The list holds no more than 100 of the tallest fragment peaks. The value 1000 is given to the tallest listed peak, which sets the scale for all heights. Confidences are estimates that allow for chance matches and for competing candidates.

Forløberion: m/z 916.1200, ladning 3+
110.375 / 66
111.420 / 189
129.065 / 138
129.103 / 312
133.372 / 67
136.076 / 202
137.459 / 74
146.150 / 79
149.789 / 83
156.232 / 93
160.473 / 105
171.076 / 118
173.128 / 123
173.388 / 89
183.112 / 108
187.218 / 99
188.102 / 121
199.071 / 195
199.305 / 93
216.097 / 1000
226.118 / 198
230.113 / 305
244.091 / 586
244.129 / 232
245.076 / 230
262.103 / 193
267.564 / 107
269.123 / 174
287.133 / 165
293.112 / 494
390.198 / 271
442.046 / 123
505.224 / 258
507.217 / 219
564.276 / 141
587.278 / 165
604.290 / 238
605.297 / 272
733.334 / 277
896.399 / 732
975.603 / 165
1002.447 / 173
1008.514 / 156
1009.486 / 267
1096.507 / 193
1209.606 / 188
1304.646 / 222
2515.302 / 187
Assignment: NTALETLHQNSITQVSIYEVDKQD
Confidence: 99%
Next best: none
Modifications: none; Bonds covered: 12 of 23; Organism: Homo sapiens; Stretches of unproven order: N1-T2, L4-Q9, N10-S11, I12-V15, Q23-D24
Fragment annotation: immonium Y (136.076) | a2 (188.102) | b2-NH3 (199.071) | b2 (216.097) | internal TQ (230.113) | y2-H2O (244.091) | internal DK (244.129) | y2-NH3 (245.076) | y2 (262.103) | b3-H2O (269.123) | b3 (287.133) | internal YE (293.112) | y3 (390.198) | y4 (505.224) | y5 (604.290) | b11++ (605.297) | y6 (733.334) | y7 (896.399) | b9 (1008.514) | y8 (1009.486) | y9 (1096.507) | b12-H2O (1304.646)

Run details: Organism: Homo sapiens. The data were collected using HCD fragmentation.